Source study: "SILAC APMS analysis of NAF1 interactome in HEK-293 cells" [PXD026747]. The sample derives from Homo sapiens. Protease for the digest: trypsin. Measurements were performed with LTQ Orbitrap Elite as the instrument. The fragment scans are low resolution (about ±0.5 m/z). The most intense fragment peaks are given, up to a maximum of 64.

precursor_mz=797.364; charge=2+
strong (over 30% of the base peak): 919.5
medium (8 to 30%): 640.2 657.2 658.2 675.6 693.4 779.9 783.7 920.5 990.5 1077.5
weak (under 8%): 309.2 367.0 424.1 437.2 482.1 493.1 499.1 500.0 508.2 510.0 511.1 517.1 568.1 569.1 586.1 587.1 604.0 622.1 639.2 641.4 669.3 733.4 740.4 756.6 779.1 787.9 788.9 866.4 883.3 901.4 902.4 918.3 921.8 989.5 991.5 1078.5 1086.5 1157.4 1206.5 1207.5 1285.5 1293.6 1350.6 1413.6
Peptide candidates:
- NEGSESAPEGQAQQR(+6.02) (confidence 99%)
Modifications: a heavy SILAC label on R15; Formula: C55[13C]6H98N22O28; Monoisotopic mass: 1592.7122 Da; Matched intensity: 62%; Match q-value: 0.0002; Neutral mass: 1592.713 Da; Stretches of unproven order: E2-S4, P8-E9, G10-Q11
Ion assignments: 309.2 = y2 +QR(+6.02), 437.2 = y3 +Q, 508.2 = y4 +A, 693.4 = y6 +GQ, 919.5 = y8 +PE, 990.5 = y9 +A, 1077.5 = y10 +S, 1206.5 = y11 +E, 740.4 = y14²⁺ +EGS, 1086.5 = b11, 1157.4 = b12 +A, 1413.6 = b14 +QQ, 499.1 = b5-H2O, 657.2 = b7-H2O, 658.2 = b7-NH3, 920.5 = y8 isotope, 991.5 = y9 isotope, 1078.5 = y10 isotope, 1207.5 = y11 isotope